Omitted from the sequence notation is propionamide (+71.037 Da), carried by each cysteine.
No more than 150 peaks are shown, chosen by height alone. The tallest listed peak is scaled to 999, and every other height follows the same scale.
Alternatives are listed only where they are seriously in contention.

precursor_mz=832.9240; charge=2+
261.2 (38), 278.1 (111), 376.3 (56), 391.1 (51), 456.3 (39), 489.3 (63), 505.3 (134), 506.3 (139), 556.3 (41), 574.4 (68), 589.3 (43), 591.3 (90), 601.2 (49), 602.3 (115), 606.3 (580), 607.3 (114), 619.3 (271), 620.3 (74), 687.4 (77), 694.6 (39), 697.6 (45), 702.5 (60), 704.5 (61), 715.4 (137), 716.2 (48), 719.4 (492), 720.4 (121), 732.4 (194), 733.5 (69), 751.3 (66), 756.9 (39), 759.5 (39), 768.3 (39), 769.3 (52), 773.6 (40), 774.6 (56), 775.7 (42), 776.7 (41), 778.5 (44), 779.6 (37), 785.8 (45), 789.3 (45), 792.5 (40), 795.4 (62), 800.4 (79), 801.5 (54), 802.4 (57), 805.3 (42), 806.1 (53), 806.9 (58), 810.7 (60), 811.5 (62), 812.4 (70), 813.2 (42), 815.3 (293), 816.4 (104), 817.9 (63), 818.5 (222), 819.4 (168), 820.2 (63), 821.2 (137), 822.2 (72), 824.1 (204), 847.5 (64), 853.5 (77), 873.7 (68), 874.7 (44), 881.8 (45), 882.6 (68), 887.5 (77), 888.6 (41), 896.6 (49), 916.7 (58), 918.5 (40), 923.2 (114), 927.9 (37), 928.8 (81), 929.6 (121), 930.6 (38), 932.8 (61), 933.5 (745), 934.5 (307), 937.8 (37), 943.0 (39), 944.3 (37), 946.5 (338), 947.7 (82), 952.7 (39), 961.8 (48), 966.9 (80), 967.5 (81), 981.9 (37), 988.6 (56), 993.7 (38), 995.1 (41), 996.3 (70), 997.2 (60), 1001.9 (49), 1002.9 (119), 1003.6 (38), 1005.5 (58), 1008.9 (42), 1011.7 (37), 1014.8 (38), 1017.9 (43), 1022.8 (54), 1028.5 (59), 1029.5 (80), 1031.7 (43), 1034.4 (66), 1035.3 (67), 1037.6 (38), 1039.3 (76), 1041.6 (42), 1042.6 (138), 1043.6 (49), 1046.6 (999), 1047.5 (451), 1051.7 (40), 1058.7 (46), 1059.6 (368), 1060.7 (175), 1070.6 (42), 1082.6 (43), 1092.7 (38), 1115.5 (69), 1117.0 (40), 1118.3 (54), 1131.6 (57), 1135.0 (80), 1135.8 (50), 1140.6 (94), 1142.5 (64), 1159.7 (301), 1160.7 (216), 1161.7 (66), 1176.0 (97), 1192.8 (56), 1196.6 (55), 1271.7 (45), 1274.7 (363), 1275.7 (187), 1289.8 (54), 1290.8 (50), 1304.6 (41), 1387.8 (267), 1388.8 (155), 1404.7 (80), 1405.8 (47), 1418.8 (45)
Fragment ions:
  376.3 y3
  505.3 y4
  606.3 y5
  719.4 y6
  818.5 y7
  933.5 y8
  1046.6 y9
  1159.7 y10
  1274.7 y11
  1387.8 y12
  278.1 b2
  506.3 b4
  619.3 b5
  732.4 b6
  847.5 b7
  946.5 b8
  1059.6 b9
  1160.7 b10
  1289.8 b11
  1404.7 b12
  800.4 y7-H2O
  1029.5 y9-NH3
  489.3 b4-NH3
  602.3 b5-NH3
  715.4 b6-NH3
  1041.6 b9-H2O
  1042.6 b9-NH3
  1271.7 b11-H2O
  591.3 a5
  704.5 a6
  824.1 p-H2O++
  607.3 y5 iso1
  620.3 b5 iso1
  716.2 b6-NH3 iso1
  720.4 y6 iso1
  733.5 b6 iso1
  934.5 y8 iso1
  947.7 b8 iso1
  1043.6 b9-NH3 iso1
  1047.5 y9 iso1
  1060.7 b9 iso1
  1161.7 b10 iso1
  1275.7 y11 iso1
  1290.8 b11 iso1
  1388.8 y12 iso1
  1405.8 b12 iso1
Candidates:
1) YNLDIIDVITEDNK (confidence 99%)
Chemical formula: C73H117N17O27
Intensity explained: 59%
Source protein: Leucine--tRNA ligase (leuS, Q182K8)
Organism: Clostridioides difficile
Observed mass: 1663.833 Da

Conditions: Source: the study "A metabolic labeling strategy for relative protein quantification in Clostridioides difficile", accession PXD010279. The sample was sourced from Clostridioides difficile 630. Experimental condition: strain: 630Δerm; material: cells; extract: cytosolic protein fraction; medium: brain heart infusion (BHI) complex medium; time: late exponential phase; internal standard: 15N-labelled cells grown on 15N-CDCM. Digestion enzyme: trypsin. Peptides were fragmented with CID and the spectra were recorded on LTQ Orbitrap Velos. Fragment tolerance: 0.5 m/z.